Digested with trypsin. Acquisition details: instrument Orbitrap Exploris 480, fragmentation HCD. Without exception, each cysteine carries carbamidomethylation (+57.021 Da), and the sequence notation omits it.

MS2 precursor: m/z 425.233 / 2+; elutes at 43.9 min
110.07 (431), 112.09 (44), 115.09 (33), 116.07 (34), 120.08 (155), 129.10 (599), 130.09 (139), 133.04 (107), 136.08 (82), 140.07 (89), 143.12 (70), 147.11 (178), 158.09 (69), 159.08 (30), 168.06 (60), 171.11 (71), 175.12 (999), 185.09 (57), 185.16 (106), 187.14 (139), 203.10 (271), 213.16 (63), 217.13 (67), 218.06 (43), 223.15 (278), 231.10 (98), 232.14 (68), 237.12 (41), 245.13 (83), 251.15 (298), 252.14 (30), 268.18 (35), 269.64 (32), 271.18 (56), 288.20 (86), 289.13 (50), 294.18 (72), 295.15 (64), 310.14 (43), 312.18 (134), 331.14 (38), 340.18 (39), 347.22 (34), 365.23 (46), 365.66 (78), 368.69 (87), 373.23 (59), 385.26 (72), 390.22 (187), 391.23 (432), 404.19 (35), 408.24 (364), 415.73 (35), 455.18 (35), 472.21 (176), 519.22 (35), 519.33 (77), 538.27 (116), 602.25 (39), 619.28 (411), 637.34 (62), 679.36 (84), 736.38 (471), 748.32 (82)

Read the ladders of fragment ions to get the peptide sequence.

The precursor is at m/z 425.233, its charge is 2+, and its neutral mass is 848.451 Da.

y series, read from the C-terminus, beginning at water plus a proton (19.018):
y1 147.11: +128.09 = K
y2 294.18: +147.07 = F
y3 391.23: +97.05 = P
y4 519.33: +128.10 = K
y5 679.36: +160.03 = C(+57.02)
y6 736.38: +57.02 = G
Subtracting the last y ion from MH+: 113.08 = L/I

Series: b; read from: N-terminus; start: a proton (1.007):
b2 171.11: +170.10 = tentatively A + V, or G + L/I, order unknown
b3 331.14: +160.03 = C(+57.02)

The peptide matched here is LGCKPFK; its mass is calculated as 848.458 Da. Telling L from I takes more than these masses.

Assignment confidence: fairly confident, 90%
Annotated peaks: 120.08: Imm-F, 129.10: y1-H2O, 130.09: y1-NH3, 133.04: Imm-C(cam), 143.12: a2, 147.11: y1, 171.11: b2, 294.18: y2, 331.14: b3, 340.18: y5^2, 368.69: y6^2, 391.23: y3, 519.33: y4, 679.36: y5, 736.38: y6